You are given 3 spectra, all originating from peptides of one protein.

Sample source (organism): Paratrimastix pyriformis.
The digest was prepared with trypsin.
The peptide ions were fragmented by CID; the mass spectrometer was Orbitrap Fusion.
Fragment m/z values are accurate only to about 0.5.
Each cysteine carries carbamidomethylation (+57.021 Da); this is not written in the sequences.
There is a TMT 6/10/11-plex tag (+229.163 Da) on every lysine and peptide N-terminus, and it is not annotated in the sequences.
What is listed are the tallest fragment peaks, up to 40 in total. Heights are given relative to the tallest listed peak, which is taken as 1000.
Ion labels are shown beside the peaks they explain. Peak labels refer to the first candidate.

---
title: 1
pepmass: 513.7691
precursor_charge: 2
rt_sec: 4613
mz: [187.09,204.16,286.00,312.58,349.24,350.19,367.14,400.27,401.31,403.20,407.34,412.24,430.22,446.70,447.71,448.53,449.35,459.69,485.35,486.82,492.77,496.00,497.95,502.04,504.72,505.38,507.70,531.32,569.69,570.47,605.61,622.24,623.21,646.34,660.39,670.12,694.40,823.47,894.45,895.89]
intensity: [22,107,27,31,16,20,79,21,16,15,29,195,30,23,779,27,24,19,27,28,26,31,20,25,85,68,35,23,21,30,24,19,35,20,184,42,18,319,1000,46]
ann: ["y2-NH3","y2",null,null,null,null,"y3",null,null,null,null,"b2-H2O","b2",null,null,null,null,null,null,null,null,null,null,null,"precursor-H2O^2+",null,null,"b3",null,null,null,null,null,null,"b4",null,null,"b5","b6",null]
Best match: SITEYAN (secure, 99%)

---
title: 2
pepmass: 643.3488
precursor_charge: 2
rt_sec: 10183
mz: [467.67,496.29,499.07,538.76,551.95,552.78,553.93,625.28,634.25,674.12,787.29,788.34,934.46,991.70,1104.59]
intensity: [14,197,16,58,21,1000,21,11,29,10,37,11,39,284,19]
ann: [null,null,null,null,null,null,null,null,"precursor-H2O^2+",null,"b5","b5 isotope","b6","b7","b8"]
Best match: DTIDIFGIY (secure, 99%)

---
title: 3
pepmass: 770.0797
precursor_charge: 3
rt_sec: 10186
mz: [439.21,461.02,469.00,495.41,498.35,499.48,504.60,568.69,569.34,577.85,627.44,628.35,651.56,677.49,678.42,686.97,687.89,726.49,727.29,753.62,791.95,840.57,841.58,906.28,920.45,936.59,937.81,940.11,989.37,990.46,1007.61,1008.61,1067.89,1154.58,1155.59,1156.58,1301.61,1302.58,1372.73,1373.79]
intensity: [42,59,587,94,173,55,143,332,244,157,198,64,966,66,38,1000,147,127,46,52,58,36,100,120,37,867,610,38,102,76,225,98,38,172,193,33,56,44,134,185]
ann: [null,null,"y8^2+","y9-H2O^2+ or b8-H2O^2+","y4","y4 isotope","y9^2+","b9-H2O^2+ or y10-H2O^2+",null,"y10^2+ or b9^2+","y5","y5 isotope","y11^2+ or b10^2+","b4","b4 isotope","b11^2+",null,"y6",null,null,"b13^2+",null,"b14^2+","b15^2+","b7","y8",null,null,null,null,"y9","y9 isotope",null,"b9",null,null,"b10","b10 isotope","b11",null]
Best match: EGNFGDASFFAPIVEPLLR (secure, 99%)

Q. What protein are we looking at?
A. Alpha-1,4 glucan phosphorylase (PAPYR_3115, A0ABQ8UUU0).

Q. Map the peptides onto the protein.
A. DTIDIFGIY (98-106), EGNFGDASFFAPIVEPLLR (785-803), SITEYAN (855-861).

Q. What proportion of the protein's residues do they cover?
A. 35 of 891 residues; coverage 4%.